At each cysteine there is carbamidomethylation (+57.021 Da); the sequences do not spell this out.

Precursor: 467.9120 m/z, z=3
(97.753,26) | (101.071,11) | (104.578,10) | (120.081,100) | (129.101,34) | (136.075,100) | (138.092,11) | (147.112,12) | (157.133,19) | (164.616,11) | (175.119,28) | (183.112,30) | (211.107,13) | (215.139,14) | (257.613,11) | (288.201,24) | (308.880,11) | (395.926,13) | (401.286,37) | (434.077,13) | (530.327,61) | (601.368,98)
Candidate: EVQDETVAEIIR [very likely, 90%]
Mods: none; Intensity explained: 40%; Bonds covered: 5 of 11; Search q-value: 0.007; Species: Flavobacterium johnsoniae; Measured neutral mass: 1400.714 Da
Matched peaks: y5 601.368, y4 530.327, y3 401.286, y1 175.119, y2 288.201, b2-H2O 211.107, immonium Q 101.071

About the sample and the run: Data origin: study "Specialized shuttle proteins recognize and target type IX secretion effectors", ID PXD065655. The biological source of the sample is Flavobacterium johnsoniae. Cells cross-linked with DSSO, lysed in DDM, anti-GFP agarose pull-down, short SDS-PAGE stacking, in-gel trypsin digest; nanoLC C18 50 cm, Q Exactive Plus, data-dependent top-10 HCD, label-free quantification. Sample conditions: strain: CJ1827 (streptomycin-resistant derivative of ATCC 17061); material: cell lysate; medium: Casitone Yeast Extract (CYE); extract: anti-GFP co-immunoprecipitation after DSSO cross-linking. Protein digestion was performed with trypsin. Instrument | Q Exactive Plus. Peaks come from MaxQuant's processed lists, in which most multiply charged fragments are given as 1+.